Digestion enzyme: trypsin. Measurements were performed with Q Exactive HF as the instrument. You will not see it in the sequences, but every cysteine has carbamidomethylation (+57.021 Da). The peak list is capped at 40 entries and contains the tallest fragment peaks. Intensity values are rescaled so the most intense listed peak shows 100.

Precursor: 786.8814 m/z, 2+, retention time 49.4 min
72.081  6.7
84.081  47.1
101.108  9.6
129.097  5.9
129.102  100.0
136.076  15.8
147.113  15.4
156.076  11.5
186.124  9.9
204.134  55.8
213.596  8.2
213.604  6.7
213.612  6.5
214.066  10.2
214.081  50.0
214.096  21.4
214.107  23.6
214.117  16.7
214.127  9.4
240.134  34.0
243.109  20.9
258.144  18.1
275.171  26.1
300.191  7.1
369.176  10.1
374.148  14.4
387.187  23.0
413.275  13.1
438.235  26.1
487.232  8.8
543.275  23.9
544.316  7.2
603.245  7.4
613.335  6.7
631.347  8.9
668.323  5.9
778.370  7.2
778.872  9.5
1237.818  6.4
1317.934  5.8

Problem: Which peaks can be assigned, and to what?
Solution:
y1 +K	147.11
y2 +G	204.13
y3 +A	275.17
y4 +Y	438.24
y6 +TE	668.32
b2 +KE	258.14
b3 +E	387.19
b5 +GV	543.28
y1-H2O	129.10
y2-H2O	186.12
b2-H2O	240.13
b3-H2O	369.18
a1	101.11
prec-NH3(2+)	778.37
imm. V	72.08
imm. K-NH3	84.08
imm. Y	136.08
prec-NH3(2+) iso1	778.87

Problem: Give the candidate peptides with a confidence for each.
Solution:
  KEEGVTNFTEYAGK, 0.99

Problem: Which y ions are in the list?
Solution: y1, y2, y3, y4 and y6.